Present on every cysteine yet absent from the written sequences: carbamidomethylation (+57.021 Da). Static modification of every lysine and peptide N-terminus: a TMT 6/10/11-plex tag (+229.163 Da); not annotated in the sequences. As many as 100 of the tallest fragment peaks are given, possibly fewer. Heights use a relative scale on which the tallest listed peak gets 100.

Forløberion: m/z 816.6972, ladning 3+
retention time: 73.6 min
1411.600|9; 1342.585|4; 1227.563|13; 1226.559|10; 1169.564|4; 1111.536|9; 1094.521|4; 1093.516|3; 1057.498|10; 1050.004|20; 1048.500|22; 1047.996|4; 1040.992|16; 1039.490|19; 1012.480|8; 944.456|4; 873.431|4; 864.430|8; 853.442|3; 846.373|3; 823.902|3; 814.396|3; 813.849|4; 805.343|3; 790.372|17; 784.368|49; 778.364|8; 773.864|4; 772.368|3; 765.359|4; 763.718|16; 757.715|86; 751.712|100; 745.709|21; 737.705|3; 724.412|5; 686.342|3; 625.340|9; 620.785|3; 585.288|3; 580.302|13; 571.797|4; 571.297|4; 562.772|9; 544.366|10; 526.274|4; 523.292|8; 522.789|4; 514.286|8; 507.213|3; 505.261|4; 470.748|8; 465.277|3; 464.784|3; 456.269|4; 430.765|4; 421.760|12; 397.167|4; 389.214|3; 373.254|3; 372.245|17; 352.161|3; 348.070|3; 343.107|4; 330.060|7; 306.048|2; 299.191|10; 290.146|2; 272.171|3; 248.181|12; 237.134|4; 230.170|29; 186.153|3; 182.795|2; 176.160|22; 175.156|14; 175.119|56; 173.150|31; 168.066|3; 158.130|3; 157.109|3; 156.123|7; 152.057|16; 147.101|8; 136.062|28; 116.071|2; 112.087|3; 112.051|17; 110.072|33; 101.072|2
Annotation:
175.119  y1
290.146  y2
389.214  y3
526.274  y4
625.340  y5
724.412  y6
853.442  y7
1111.536  y9
1226.559  y10
397.167  b1
470.748  b4 2+
157.109  y1-H2O
1093.516  y9-H2O
1094.521  y9-NH3
421.760  b4-H3PO4 2+
505.261  b5-H3PO4 2+
562.772  b6-H3PO4 2+
813.849  b10-H3PO4 2+
110.072  imm H
112.087  imm R-NH3
230.170  intact tag
1227.563  y10 isotope
Rank 1: S[Phospho]AKDS[Phospho]DDEEEVVHVDR [99%]
Modified residues: phosphorylation on S1 and phosphorylation on S5
Share of listed intensity explained: 23%
Protein: Syntaxin-1B (Stx1b, P61264)
Position in protein: 10-25
Taxon: Mus musculus
Measured neutral mass: 2447.070 Da

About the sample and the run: Species sampled: Mus musculus. Urea lysis, trypsin digestion, TMT 6/10-plex labelling, pTyr IP plus IMAC, pSer/pThr motif IP, high-pH fractionation, Fe-NTA; nanoLC-MS/MS on Q Exactive Plus/HF-X Orbitrap, HCD. Recorded for this sample: method: TMT labelled, phosphopeptide enrichment, LC-MS/MS. Proteins were proteolysed with trypsin. The spectra were recorded with HCD fragmentation.